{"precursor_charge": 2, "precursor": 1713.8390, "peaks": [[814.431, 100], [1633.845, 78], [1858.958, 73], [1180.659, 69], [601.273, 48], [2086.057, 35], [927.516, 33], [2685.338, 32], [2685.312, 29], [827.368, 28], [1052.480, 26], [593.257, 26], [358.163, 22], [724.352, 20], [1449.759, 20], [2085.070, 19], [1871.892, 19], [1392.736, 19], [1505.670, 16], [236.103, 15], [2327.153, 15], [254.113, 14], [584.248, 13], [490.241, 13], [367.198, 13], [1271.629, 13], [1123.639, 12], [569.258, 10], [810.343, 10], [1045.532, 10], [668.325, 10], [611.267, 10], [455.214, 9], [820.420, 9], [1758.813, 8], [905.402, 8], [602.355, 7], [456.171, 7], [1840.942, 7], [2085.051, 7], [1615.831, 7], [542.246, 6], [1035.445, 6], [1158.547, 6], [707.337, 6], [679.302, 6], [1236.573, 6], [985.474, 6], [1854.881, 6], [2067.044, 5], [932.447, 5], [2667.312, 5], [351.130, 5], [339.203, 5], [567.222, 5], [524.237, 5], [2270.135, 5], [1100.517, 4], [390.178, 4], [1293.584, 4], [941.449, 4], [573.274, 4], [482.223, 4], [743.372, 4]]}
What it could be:
#1 [Acetyl]-SIDPSSIPNFGGQPEPQPSGPDGPVLPDQDLVK - secure
Chemical formula: C151H232N38O53 | Calculated mass: 3425.6627 Da | Precursor error: +0.2 ppm | Cleavages seen: 16 of 32 | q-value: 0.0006 | Source protein: YbjN domain-containing protein (SRIMR7_20745, A0ABY3Z388) | Position in protein: 2-34 | Residues whose order the peaks leave open: S1-D3, S6-I7, P8-F10, G12-Q13, P14-E15, P16-Q17, P18-S19, P21-D22, P24-V25, P27-D28, Q29-K33
Ions assigned: b3 at 358.163, int FGGQ at 390.178, b4 at 455.214, int PDQD at 456.171, b5-18 at 524.237, b5 at 542.246, int PDQDL at 569.258, int PNFGGQ at 601.273, y5 at 602.355, b6-18 at 611.267, int PDQDLV at 668.325, b7-18 at 724.352, y7 at 814.431, y8 at 927.516, b10 at 1100.517, y10 at 1123.639, y11 at 1180.659, y13 at 1392.736, y14 at 1449.759, y16-18 at 1615.831, y16 at 1633.845, y18-18 at 1840.942, y18 at 1858.958, y20-18 at 2067.044, y20 at 2085.051, y22 at 2270.135, y23 at 2327.153, y26-18 at 2667.312, y26 at 2685.312

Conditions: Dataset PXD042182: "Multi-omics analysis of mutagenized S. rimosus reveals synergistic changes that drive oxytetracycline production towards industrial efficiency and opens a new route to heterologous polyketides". Biological source: Streptomyces rimosus subsp. rimosus. Sample conditions: material: cells. The digest was prepared with trypsin. MS instrument: Q Exactive HF. Note that fragments of known charge are reported as if singly charged.